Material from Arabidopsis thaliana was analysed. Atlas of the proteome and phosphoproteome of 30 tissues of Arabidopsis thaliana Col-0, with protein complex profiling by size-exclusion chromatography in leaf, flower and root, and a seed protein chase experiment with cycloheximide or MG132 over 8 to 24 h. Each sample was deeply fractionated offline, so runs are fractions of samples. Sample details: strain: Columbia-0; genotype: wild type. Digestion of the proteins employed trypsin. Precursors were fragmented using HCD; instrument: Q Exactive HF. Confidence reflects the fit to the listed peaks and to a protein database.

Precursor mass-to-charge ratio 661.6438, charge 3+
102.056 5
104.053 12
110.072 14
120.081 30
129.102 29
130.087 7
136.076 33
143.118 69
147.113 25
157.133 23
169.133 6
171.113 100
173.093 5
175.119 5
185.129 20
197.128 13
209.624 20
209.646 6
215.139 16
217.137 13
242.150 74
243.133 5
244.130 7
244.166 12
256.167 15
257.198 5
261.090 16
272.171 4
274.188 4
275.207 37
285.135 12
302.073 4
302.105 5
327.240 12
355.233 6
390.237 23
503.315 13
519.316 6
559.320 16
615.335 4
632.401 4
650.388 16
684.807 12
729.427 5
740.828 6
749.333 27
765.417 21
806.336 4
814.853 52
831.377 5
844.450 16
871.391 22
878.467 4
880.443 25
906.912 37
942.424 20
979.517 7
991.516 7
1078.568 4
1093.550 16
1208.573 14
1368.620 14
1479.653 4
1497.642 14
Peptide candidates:
  VAALMEC(+57.02)DNVDDFIDKK (high, 99%)
Mods: carbamidomethylation on C7; Molecular formula: C84H135N21O30S2; Calculated mass: 1981.9125 Da; Precursor error: -1.5 ppm; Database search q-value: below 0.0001; Precursor neutral mass: 1981.910 Da; Residues whose order the peaks leave open: none
Ion assignments: E immonium = 102.06, M immonium = 104.05, F immonium = 120.08, y(1)-H2O = 129.10, y(1)-NH3 = 130.09, a(2) = 143.12, y(1) = 147.11, AL-CO internal = 157.13, b(2) = 171.11, AL internal = 185.13, b(3) = 242.15, DK internal = 244.13, AAL internal = 256.17, y(2)-H2O = 257.20, ME internal = 261.09, y(2) = 275.21, a(4) = 327.24, b(4) = 355.23, y(3) = 390.24, y(4) = 503.32, y(5) = 650.39, y(11)++ = 684.81, y(12)-NH3++ = 740.83, y(12)++ = 749.33, y(6) = 765.42, y(13)-NH3++ = 806.34, y(13)++ = 814.85, y(14)++ = 871.39, y(7) = 880.44, y(15)++ = 906.91, y(16)++ = 942.42, y(8) = 979.52, y(9) = 1093.55, y(10) = 1208.57, y(11) = 1368.62, y(12)-H2O = 1479.65, y(12) = 1497.64